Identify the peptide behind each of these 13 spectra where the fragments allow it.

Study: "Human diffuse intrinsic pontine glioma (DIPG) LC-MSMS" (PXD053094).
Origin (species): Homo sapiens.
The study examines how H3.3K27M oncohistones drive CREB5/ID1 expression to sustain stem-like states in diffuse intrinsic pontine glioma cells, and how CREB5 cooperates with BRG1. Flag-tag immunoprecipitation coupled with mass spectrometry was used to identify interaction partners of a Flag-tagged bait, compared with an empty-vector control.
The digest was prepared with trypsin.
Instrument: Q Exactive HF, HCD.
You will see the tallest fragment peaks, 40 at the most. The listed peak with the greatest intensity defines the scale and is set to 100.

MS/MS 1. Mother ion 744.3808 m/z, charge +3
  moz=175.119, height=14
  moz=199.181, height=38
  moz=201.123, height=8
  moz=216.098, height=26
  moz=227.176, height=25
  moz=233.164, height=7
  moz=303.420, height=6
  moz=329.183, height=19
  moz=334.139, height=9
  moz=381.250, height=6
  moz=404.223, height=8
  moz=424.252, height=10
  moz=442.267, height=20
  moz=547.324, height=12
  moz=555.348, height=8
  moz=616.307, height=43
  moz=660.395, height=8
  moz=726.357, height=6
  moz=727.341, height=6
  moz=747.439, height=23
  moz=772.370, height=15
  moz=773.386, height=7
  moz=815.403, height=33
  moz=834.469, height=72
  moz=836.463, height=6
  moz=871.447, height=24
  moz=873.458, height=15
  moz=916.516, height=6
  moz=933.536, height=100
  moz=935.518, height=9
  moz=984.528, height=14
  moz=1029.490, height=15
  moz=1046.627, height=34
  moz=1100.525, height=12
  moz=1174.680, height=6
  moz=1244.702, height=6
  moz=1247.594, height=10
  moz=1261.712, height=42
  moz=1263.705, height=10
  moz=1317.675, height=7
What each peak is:
175.12 y1
404.22 y3
616.31 y5
815.40 y7
1029.49 y9
1100.53 y10
1247.59 y11
772.37 b7
871.45 b8
984.53 b9
1317.68 b12
726.36 y6-H2O
727.34 y6-NH3
334.14 FAD internal
Interpretation: MLIAM[Oxidation]VD[Dehydrated]VIFADVAQPDQTR, 65%; else M[Oxidation]LIAMVD[Dehydrated]VIFADVAQPDQTR, 15%

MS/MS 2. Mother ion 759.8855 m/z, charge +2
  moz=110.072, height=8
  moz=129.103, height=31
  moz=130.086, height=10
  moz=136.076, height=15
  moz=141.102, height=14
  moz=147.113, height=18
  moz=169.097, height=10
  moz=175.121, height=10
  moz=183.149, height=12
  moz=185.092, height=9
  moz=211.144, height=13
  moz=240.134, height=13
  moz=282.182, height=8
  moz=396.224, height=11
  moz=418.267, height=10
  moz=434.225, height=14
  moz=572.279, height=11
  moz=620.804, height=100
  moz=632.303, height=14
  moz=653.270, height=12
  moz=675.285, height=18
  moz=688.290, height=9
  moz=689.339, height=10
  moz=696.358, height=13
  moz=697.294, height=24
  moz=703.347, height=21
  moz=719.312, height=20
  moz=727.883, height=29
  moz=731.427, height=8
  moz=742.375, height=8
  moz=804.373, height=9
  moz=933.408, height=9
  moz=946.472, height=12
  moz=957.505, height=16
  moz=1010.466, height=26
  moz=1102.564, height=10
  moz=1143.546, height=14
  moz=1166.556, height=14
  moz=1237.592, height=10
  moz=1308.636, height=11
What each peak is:
147.11 y1
129.10 y1-H2O
130.09 y1-NH3
727.88 precursor-CH4SO++
136.08 imm Y
Interpretation: KSE[Carbamidomethyl]IEYYAM[Oxidation]LAK, 15%; else KSEIE[Carbamidomethyl]YYAM[Oxidation]LAK, 15%; else HMTAHIRTHTGEK, 5%

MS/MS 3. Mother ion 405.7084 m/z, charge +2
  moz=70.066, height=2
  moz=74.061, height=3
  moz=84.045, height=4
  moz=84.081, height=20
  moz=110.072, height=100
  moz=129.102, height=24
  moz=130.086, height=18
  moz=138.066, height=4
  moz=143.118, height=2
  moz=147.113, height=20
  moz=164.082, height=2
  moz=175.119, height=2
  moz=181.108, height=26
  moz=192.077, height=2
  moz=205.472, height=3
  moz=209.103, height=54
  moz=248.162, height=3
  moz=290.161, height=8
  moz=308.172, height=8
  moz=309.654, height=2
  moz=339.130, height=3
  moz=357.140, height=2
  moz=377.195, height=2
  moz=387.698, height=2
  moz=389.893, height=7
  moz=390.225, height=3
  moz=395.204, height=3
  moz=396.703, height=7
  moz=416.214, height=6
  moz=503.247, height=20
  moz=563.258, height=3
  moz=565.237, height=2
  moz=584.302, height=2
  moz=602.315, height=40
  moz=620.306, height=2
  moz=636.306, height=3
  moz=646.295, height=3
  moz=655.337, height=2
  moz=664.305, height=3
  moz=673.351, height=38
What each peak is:
147.11 y1
248.16 y2
416.21 y4
503.25 y5
602.32 y6
673.35 y7
209.10 b2
308.17 b3
395.20 b4
563.26 b6
664.31 b7
129.10 y1-H2O
130.09 y1-NH3
584.30 y6-H2O
655.34 y7-H2O
290.16 b3-H2O
377.20 b4-H2O
646.30 b7-H2O
181.11 a2
636.31 a7
396.70 precursor-H2O++
357.14 SE[Dehydrated]GT internal
74.06 imm T
84.08 imm K-NH3
110.07 imm H
Interpretation: HAVSE[Dehydrated]GTK, 75%; else HAVSEGT[Dehydrated]K, 5%

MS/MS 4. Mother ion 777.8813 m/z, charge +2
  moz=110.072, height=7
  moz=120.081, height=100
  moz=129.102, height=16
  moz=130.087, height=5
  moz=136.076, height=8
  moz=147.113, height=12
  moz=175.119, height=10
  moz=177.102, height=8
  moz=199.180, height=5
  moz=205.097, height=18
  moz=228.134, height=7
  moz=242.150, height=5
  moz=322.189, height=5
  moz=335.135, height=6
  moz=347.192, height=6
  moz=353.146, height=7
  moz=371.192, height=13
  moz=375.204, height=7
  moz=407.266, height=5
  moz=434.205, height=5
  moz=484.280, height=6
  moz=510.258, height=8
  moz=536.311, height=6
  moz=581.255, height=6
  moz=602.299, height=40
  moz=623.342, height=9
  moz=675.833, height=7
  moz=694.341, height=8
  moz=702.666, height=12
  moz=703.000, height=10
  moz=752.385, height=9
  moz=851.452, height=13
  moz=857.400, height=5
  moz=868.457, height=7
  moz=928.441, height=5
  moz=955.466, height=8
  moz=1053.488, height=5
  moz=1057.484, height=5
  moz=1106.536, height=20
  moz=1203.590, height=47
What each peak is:
147.11 y1
347.19 y3
510.26 y4
623.34 y5
752.39 y6
851.45 y7
1106.54 y10
1203.59 y11
602.30 y11++
675.83 y12++
205.10 b2
129.10 y1-H2O
130.09 y1-NH3
177.10 a2
353.15 PEGS[Dehydrated] internal
581.26 PEGS[Dehydrated]VE internal
120.08 imm F
136.08 imm Y
Interpretation: FGFPEGS[Dehydrated]VELYAEK, 45%; else FGFPE[Dehydrated]GSVELYAEK, 40%

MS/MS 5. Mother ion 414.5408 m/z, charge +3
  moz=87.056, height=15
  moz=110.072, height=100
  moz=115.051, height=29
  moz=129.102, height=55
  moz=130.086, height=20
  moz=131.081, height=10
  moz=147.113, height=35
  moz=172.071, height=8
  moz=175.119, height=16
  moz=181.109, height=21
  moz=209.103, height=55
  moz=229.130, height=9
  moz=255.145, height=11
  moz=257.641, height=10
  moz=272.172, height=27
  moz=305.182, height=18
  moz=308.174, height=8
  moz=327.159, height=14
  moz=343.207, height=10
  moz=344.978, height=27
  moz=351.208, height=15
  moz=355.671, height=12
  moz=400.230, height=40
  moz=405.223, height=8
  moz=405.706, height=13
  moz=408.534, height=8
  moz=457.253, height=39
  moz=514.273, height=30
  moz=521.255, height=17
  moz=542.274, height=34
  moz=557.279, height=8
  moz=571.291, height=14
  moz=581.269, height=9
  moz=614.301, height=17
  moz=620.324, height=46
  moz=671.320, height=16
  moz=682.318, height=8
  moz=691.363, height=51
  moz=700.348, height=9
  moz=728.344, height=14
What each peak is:
175.12 y1
272.17 y2
343.21 y3
400.23 y4
457.25 y5
229.13 y5++
514.27 y6
257.64 y6++
571.29 y7
542.27 y14++
557.28 b7
614.30 b8
671.32 b9
728.34 b10
255.15 y2-NH3
327.16 b9-H2O++
355.67 b10-H2O++
131.08 a2
700.35 a10
408.53 precursor-H2O+++
172.07 GGG internal
Interpretation: GTGR[Methyl]GGGGGGGGGAPR, 80%

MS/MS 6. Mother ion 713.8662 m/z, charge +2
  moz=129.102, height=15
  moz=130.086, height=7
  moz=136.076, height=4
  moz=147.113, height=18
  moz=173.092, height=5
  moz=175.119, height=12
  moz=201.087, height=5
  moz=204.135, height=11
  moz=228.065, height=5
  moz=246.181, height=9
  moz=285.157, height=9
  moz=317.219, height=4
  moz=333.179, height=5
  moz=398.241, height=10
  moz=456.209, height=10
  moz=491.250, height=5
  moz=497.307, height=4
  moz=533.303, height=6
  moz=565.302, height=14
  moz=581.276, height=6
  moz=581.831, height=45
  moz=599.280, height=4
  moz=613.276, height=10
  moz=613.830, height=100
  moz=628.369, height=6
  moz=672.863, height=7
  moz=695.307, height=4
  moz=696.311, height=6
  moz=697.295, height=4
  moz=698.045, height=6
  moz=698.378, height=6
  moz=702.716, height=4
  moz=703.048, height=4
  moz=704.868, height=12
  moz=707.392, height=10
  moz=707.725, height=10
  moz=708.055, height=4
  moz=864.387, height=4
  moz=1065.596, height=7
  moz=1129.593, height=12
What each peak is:
147.11 y1
246.18 y2
628.37 y5
1129.59 y9
565.30 y9++
613.83 y10++
201.09 b2
129.10 y1-H2O
130.09 y1-NH3
1065.60 y9-CH4SO
533.30 y9-CH4SO++
581.83 y10-CH4SO++
173.09 a2
704.87 precursor-H2O++
Interpretation: EAPPM[Oxidation]EKPE[Carbamidomethyl]VVK, 35%

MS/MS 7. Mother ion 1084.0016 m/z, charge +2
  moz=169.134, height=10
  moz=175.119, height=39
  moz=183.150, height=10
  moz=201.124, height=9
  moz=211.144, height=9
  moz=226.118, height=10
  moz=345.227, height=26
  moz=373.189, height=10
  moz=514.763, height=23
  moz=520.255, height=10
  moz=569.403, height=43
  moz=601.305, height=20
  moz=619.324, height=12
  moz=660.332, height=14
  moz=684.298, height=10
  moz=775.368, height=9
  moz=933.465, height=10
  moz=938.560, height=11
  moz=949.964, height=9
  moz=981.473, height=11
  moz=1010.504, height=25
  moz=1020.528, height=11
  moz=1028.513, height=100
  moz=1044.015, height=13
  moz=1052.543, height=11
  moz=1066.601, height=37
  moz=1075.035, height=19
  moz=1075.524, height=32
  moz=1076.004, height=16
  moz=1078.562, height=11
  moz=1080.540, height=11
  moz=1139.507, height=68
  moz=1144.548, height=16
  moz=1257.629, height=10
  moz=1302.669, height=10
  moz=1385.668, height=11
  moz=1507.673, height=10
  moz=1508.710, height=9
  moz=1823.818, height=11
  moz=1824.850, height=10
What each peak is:
175.12 y1
345.23 y3
660.33 y6
775.37 y7
1028.51 y9
514.76 y9++
373.19 b4
520.26 b5
619.32 b6
1139.51 b10
1507.67 b13
1010.50 y9-H2O
684.30 PRDAED internal
Interpretation: PGFAFVEFEDPRDAEDAVR, 90%

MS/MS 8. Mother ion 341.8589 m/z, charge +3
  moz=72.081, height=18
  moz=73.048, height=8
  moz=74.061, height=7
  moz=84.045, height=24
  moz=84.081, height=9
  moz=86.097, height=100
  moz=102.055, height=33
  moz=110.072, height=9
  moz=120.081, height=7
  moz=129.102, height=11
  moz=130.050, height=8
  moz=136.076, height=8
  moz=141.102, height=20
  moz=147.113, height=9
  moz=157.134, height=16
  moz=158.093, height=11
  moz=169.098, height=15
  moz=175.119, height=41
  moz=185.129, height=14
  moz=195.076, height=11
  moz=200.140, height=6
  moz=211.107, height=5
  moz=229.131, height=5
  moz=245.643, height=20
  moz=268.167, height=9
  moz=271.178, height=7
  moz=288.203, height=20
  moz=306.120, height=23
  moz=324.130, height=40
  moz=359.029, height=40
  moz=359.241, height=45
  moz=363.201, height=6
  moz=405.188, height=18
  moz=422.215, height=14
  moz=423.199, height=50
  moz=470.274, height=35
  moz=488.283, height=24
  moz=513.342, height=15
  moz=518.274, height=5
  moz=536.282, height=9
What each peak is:
175.12 y1
288.20 y2
359.24 y3
488.28 y4
324.13 b2
423.20 b3
536.28 b4
158.09 y1-NH3
271.18 y2-NH3
470.27 y4-H2O
306.12 b2-H2O
405.19 b3-H2O
518.27 b4-H2O
102.06 a1
157.13 AL-CO internal
185.13 AL internal
72.08 imm V
84.05 imm E-H2O
86.10 imm L/I
110.07 imm H
Interpretation: EH[Carbamidomethyl]VIEALR, 40%; else [Carbamidomethyl]-EHVIEALR, 20%; else E[Carbamidomethyl]HVIEALR, 10%

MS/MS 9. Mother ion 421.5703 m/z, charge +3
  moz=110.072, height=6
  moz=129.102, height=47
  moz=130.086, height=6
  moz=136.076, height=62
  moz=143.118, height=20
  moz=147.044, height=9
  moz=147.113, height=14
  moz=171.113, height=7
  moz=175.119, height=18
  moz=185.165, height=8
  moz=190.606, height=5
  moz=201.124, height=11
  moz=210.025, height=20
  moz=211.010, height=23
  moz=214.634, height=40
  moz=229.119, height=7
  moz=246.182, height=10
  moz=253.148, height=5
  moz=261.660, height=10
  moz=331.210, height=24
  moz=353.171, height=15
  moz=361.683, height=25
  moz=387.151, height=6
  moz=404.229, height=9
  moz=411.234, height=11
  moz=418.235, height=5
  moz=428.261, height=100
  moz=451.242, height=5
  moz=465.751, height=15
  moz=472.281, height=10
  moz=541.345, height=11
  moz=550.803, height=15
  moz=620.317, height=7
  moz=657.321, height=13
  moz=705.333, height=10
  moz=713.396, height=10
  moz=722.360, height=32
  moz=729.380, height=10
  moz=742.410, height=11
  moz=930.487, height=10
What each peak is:
175.12 y1
331.21 y3
428.26 y4
214.63 y4++
541.35 y5
713.40 y7
190.61 b3++
451.24 b4
722.36 b7
361.68 b7++
411.23 y4-NH3
705.33 b7-NH3
353.17 b7-NH3++
143.12 AV-CO internal
171.11 AV internal
201.12 DI-CO internal
229.12 DI internal
110.07 imm H
Interpretation: KGH[Carbamidomethyl]AVGDIPGVR, 70%

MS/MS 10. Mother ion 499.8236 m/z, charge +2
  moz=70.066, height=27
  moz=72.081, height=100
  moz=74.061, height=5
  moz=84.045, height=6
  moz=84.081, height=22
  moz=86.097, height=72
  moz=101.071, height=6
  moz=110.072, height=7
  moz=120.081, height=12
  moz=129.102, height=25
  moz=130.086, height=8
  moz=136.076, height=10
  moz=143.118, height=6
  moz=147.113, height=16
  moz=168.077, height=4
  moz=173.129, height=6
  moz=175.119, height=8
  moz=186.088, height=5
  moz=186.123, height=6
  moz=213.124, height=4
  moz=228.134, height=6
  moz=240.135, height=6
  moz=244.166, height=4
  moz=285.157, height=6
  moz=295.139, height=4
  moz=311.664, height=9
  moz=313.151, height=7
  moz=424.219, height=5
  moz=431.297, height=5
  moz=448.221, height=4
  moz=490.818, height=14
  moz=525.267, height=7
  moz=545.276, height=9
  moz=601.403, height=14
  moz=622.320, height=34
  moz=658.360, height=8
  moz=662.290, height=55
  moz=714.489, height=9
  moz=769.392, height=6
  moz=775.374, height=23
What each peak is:
147.11 y1
431.30 y3
601.40 y5
714.49 y6
186.09 b2
285.16 b3
129.10 y1-H2O
130.09 y1-NH3
168.08 b2-H2O
101.07 a1
490.82 precursor-H2O++
72.08 imm V
84.05 imm Q-NH3
84.08 imm K-NH3
86.10 imm L/I
Interpretation: QGVLGIK[Carbamidomethyl]VK, 75%

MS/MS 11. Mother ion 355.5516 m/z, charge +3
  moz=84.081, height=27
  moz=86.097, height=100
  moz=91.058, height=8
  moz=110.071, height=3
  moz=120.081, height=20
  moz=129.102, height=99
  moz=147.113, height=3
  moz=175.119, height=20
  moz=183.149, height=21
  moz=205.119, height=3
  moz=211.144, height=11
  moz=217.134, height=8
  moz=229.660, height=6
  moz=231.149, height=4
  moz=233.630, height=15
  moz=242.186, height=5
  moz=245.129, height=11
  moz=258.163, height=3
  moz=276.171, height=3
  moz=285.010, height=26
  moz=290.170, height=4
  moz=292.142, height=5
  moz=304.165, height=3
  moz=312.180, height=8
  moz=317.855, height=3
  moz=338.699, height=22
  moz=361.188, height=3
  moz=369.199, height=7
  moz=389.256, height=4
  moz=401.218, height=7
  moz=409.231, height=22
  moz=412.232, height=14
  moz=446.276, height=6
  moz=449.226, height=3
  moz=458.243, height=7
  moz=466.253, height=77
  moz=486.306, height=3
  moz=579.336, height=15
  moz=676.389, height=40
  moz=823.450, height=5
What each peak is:
175.12 y1
369.20 y2
466.25 y3
233.63 y3++
579.34 y4
290.17 y4++
676.39 y5
338.70 y5++
823.45 y6
412.23 y6++
317.86 y7+++
242.19 b2
389.26 b3
486.31 b4
449.23 y3-NH3
183.15 PL-CO internal
211.14 PL internal
217.13 FP-CO internal
245.13 FP internal
276.17 KF internal
292.14 PH[Carbamidomethyl] internal
84.08 imm K-NH3
86.10 imm L/I
110.07 imm H
120.08 imm F
Interpretation: IKFPLPH[Carbamidomethyl]R, 75%

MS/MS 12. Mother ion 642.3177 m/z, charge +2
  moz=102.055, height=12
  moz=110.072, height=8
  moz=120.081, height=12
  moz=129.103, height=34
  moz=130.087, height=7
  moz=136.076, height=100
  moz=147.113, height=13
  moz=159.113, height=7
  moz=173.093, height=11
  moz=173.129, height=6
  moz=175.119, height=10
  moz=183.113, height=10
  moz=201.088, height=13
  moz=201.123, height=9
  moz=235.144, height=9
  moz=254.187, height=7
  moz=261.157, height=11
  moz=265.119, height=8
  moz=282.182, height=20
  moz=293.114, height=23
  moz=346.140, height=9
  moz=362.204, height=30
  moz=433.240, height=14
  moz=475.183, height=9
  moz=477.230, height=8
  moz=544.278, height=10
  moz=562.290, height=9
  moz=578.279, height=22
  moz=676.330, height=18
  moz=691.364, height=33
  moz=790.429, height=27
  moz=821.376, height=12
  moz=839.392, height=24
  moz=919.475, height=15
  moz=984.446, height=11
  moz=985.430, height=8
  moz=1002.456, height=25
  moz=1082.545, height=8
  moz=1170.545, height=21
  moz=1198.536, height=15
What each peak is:
147.11 y1
261.16 y3
362.20 y4
433.24 y5
562.29 y6
676.33 y7
839.39 y8
1002.46 y9
1170.55 y11
183.11 b2
282.18 b3
129.10 y1-H2O
130.09 y1-NH3
544.28 y6-H2O
821.38 y8-H2O
984.45 y9-H2O
985.43 y9-NH3
254.19 a3
173.09 AT internal
201.09 EA internal
102.06 imm E
136.08 imm Y
Interpretation: IS[Dehydrated]VYYNEATGGK, 65%

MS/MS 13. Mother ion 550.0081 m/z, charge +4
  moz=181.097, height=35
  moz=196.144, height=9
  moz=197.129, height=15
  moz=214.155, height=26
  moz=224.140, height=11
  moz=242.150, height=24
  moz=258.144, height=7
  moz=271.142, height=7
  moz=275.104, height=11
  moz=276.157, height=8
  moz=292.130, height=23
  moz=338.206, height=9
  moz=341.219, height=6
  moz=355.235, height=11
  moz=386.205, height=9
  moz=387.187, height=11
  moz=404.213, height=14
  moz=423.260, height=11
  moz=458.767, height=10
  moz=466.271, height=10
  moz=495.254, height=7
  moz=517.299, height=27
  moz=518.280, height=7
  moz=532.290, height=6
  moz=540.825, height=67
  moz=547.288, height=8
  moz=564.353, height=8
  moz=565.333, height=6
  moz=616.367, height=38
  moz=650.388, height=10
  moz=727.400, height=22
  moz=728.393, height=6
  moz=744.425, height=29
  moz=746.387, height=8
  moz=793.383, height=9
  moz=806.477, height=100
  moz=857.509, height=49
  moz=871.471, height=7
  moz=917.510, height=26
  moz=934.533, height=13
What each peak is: none
Interpretation: not identified